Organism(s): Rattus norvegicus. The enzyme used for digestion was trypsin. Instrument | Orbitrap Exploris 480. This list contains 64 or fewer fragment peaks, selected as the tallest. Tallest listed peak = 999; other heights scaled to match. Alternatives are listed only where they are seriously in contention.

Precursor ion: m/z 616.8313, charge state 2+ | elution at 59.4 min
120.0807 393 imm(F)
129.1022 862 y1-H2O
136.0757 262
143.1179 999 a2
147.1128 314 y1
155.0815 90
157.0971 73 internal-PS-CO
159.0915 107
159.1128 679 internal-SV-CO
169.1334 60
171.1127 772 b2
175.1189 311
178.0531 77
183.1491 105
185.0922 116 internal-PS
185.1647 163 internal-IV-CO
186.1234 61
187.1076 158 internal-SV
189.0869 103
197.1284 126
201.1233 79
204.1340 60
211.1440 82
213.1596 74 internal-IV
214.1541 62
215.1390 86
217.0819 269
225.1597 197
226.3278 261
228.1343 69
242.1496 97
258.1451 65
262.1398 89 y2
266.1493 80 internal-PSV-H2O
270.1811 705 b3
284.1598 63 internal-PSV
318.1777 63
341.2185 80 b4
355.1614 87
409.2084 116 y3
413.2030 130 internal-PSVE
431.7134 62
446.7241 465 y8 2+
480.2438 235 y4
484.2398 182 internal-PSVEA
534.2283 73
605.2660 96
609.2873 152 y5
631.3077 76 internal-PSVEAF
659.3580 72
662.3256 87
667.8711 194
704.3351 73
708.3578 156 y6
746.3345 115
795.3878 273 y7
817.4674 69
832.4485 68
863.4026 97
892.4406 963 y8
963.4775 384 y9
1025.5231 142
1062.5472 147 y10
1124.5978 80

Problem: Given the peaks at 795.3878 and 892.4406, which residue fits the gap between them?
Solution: The gap comes to 97.0528. The residue that fits is proline (P), residue mass 97.0528.

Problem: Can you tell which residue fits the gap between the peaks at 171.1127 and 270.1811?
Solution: gap=99.0684; residue=valine (V); residue mass=99.0684

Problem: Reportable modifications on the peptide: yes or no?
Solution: The answer is no.

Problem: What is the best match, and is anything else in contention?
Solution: GIVAPSVEAFDK [almost certain]

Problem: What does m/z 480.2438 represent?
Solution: At m/z 480.2438 the ion is y4, which denotes the last 4 residues (AFDK), charge 1+.